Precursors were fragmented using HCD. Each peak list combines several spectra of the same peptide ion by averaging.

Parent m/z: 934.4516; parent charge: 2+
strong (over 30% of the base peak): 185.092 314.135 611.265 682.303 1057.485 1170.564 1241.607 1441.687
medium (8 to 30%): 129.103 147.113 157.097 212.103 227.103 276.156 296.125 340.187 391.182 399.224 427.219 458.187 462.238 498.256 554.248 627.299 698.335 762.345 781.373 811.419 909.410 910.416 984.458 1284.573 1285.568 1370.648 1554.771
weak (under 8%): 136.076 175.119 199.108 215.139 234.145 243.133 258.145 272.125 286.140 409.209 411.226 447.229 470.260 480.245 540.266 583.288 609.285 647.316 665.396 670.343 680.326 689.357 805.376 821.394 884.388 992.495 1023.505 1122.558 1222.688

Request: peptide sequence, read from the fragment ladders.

The precursor's neutral mass is 1866.889 Da, given m/z 934.4516 and charge 2+.

Beginning at water plus a proton (19.018), read the y ions from the C-terminus:
y1 147.113: +128.095 = K
y2 276.156: +129.043 = E
y3 391.182: +115.026 = D
y4 554.248: +163.066 = Y
y5 611.265: +57.017 = G
y6 682.303: +71.038 = A
y7 781.373: +99.070 = V
y8 910.416: +129.043 = E
y9 1057.485: +147.069 = F
y10 1170.564: +113.079 = L/I
y11 1241.607: +71.043 = A
y12 1370.648: +129.041 = E
y13 1441.687: +71.039 = A
y14 1554.771: +113.084 = L/I
Last y -> MH+ (whole peptide): 313.12 = residues left unassigned

Stepping through the b ions from the N-terminus, beginning from a proton (1.007):
b2 185.092: +184.085 = a gap consistent with P + S
b3 314.135: +129.043 = E
b4 427.219: +113.084 = L/I
b5 498.256: +71.037 = A
b6 627.299: +129.043 = E
b7 698.335: +71.036 = A
b8 811.419: +113.084 = L/I

Result: [184.085 Da]ELAEALFEVAGYDEK, incomplete where a mass is shown. L stands for leucine or isoleucine, which have the same mass.

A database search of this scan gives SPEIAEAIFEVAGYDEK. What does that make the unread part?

SP accounts for the 184.085 gap (calc. 184.085).
Its calculated mass is 1866.889 Da, and the precursor gives 1866.889.

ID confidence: confident, 99%
Peak annotations: 129.103 = y1-H2O | 136.076 = Y immonium | 147.113 = y1 | 157.097 = a2 | 185.092 = b2 | 199.108 = int PE-CO | 215.139 = int EI-CO | 227.103 = int PE | 243.133 = int EI | 258.145 = y2-H2O | 272.125 = int AEA | 276.156 = y2 | 286.140 = a3 | 296.125 = b3-H2O | 314.135 = b3 | 340.187 = int PEI | 391.182 = y3 | 399.224 = a4 | 409.209 = b4-H2O | 411.226 = int PEIA | 427.219 = b4 | 447.229 = int FEVA | 470.260 = a5 | 480.245 = b5-H2O | 498.256 = b5 | 540.266 = int PEIAE | 554.248 = y4 | 609.285 = b6-H2O | 611.265 = y5 | 627.299 = b6 | 670.343 = a7 | 680.326 = b7-H2O | 682.303 = y6 | 698.335 = b7 | 781.373 = y7 | 811.419 = b8 | 910.416 = y8 | 1057.485 = y9 | 1170.564 = y10 | 1241.607 = y11 | 1370.648 = y12 | 1441.687 = y13 | 1554.771 = y14